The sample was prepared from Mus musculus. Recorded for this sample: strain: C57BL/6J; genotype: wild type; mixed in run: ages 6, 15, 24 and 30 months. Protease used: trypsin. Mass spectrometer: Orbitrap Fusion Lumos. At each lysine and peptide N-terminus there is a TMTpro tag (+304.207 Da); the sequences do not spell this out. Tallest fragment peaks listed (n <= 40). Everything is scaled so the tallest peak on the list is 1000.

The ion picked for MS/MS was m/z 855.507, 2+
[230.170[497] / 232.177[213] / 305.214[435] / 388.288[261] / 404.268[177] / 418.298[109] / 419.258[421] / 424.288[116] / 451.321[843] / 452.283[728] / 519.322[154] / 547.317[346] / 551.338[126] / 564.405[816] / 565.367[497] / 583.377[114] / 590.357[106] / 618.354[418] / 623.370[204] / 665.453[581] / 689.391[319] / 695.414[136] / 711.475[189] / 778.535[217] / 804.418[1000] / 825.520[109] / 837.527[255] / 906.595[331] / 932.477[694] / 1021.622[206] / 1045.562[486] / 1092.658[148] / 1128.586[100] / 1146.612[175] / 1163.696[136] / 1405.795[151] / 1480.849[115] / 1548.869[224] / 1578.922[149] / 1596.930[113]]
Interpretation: NQAADQITKL (near certain)
Mods: only the fixed ones
Bonds covered: 9 of 9
Neutral mass: 1708.999 Da
Residues whose order the peaks leave open: none
What each peak is:
m/z 305.214: whole tag
m/z 419.258: b1
m/z 519.322: a2
m/z 547.317: b2
m/z 564.405: y2
m/z 590.357: a3
m/z 618.354: b3
m/z 665.453: y3
m/z 689.391: b4
m/z 778.535: y4
m/z 804.418: b5
m/z 906.595: y5
m/z 932.477: b6
m/z 1021.622: y6
m/z 1045.562: b7
m/z 1092.658: y7
m/z 1146.612: b8
m/z 1163.696: y8
m/z 1578.922: b9